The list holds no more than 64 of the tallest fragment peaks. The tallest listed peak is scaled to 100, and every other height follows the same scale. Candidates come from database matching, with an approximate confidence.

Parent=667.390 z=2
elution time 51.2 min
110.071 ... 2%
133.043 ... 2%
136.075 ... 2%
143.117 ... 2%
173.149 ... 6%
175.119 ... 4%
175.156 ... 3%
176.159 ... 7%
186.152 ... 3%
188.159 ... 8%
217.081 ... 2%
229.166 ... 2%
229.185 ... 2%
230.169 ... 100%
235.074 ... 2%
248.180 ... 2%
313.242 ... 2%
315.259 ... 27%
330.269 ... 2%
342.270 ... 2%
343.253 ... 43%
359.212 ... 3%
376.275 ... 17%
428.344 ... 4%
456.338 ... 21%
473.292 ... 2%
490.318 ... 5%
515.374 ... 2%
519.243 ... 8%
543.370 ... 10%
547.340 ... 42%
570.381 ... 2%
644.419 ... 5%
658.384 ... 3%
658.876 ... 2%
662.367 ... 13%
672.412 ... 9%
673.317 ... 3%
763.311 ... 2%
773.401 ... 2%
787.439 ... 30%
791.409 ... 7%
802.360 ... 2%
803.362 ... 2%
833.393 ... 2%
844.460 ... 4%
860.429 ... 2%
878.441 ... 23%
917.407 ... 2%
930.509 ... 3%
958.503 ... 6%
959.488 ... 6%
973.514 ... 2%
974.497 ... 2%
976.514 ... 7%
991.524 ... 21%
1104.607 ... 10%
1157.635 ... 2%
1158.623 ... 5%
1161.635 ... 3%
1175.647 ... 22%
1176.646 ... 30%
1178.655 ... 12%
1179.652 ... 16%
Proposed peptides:
* [TMT6plex]-LLSEDGNK[TMT6plex], 99%
PTMs: a TMT 6/10/11-plex tag on the N-terminus and a TMT 6/10/11-plex tag on K8 | Calculated monoisotopic mass: 1332.7655 Da | Share of listed intensity explained: 68% | Backbone bonds with an ion: 7 of 7 | Protein match: 26S proteasome non-ATPase regulatory subunit 2 (Rpn1, Q9VW54) | Protein positions: 386-393 | Taxon: Drosophila melanogaster | Neutral mass: 1332.765 Da | Order not shown by the fragments: none
Peak annotations: cleaved tag at 230.169 | b(1) at 343.253 | y(3) at 547.340 | b(5) at 787.439 | a(1) at 315.259 | y(6) at 878.441 | y(7) at 991.524 | b(2) at 456.338 | y(1) at 376.275 | y(4) at 662.367 | b(3) at 543.370 | b(4) at 672.412 | y(5) at 791.409 | b(7) at 958.503 | a(4) at 644.419 | y(2) at 490.318 | a(2) at 428.344 | b(6) at 844.460 | a(7) at 930.509 | parent-H2O 2+ at 658.384 | y(6)-H2O at 860.429 | y(7)-H2O at 973.514 | a(3) at 515.374 | y(2)-NH3 at 473.292 | y(5)-H2O at 773.401 | parent-NH3 2+ at 658.876 | y(7)-NH3 at 974.497 | internal-SE at 217.081

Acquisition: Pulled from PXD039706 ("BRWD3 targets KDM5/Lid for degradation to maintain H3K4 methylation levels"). The sample was taken from Drosophila melanogaster. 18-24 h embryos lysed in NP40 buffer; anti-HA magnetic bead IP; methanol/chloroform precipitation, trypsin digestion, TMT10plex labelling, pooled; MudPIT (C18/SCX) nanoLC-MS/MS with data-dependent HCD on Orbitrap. Conditions of this sample: material: embryos; time: 18-24 h after egg laying; extract: anti-HA immunoprecipitation; mixed conditions: BRWD3-HA IP and Oregon-R control IP, 3 replicates each. Proteins were subjected to digestion with trypsin. Instrument: Orbitrap Fusion, HCD.